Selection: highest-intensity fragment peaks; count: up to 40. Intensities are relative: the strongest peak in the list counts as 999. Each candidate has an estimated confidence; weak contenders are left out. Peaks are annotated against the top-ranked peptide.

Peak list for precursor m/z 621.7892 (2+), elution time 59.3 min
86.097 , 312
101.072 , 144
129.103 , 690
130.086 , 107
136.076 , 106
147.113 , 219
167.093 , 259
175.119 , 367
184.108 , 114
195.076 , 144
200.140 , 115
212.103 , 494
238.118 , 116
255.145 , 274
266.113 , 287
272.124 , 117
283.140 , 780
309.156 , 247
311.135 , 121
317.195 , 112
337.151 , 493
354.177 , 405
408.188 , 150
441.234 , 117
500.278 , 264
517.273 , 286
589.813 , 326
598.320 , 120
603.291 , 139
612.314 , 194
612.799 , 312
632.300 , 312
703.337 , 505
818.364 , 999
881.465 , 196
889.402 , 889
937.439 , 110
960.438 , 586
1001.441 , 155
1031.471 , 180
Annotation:
- imm. Q, 101.072
- y1, 175.119
- a2, 184.108
- b2-NH3, 195.076
- b2, 212.103
- a3, 255.145
- b3-NH3, 266.113
- int. AEA, 272.124
- b3, 283.140
- y3, 317.195
- b4-NH3, 337.151
- b4, 354.177
- b5-NH3, 408.188
- y5, 517.273
- y6, 632.300
- y7, 703.337
- y8, 818.364
- y9, 889.402
- y10, 960.438
- y11, 1031.471
Matches:
#1 [Delta:H(2)C(2)]-QGAAADADAEAAR | 65%
#2 none of these | 35%
Precursor neutral mass: 1241.564 Da

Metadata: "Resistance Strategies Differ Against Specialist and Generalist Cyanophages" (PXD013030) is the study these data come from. Sample details: organism: Synechococcus; treatment: cyanophage infection. Digestion protease: trypsin. The fragmentation method was HCD, and the measurements were made on Q Exactive.